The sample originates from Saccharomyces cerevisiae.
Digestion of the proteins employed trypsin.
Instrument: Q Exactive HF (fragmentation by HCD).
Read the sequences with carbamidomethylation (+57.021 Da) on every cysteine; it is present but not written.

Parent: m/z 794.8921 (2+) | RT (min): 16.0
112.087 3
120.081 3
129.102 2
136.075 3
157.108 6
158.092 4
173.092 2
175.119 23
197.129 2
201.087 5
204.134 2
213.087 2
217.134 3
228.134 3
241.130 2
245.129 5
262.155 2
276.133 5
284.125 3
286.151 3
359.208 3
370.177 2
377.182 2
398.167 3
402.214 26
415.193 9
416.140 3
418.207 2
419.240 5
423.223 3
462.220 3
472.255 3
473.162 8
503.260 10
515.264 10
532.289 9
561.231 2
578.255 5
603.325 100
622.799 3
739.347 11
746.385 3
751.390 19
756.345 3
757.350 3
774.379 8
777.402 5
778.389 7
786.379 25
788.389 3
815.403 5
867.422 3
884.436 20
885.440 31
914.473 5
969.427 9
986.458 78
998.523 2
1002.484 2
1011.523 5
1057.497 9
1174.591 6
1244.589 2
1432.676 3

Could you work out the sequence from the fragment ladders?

The precursor's neutral mass is 1587.770 Da, given m/z 794.8921 and charge 2+.

We read the y series from the C-terminus, starting from water plus a proton (19.018):
y1 175.119: +156.101 = R
y(n) 532.289: +357.170 = a gap (residues unknown)
y(n) 603.325: +71.036 = A
y(n) 815.403: +212.078 = perhaps D + P (order unknown)
y(n) 914.473: +99.070 = V
y(n) 1011.523: +97.050 = P
y(n) 1174.591: +163.068 = Y
y(n) 1432.676: +258.085 = a gap consistent with E + E
From the last y ion up to MH+: 156.10 = R

The b ladder begins at 1.007 (a proton) and is read from the N-terminus:
b2 286.151: +285.144 = perhaps E + R, or V + W (order unknown)
b3 415.193: +129.042 = E
b4 578.255: +163.062 = Y
b6 774.379: +196.124 = perhaps P + V (order unknown)
b8 986.458: +212.079 = perhaps D + P (order unknown)
b9 1057.497: +71.039 = A

Given the precursor mass, the b ion at 286.151 and the y ion at 1432.676 break bonds that are 129.04 apart: E

From these steps alone: REEYPV{212.079}A{357.170}R.

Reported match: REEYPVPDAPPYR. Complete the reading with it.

212.079 Da is PD, whose residues add up to 212.080.
357.170 Da is PPY, whose residues add up to 357.169.
Total: 1587.768 Da calculated, 1587.770 Da from the precursor.

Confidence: very strong
Marked peaks:
- 112.087: immonium R-NH3
- 136.075: immonium Y
- 157.108: y1-H2O
- 158.092: y1-NH3
- 175.119: y1
- 197.129: int PV
- 213.087: int PD
- 284.125: int PDA
- 286.151: b2
- 398.167: b3-NH3
- 415.193: b3
- 418.207: y3-NH3
- 515.264: y4-NH3
- 532.289: y4
- 561.231: b4-NH3
- 578.255: b4
- 603.325: y5
- 746.385: a6
- 757.350: b6-NH3
- 774.379: b6
- 786.379: parent-NH3 2+
- 815.403: y7
- 914.473: y8
- 969.427: b8-NH3
- 986.458: b8
- 1011.523: y9
- 1057.497: b9
- 1174.591: y10
- 1432.676: y12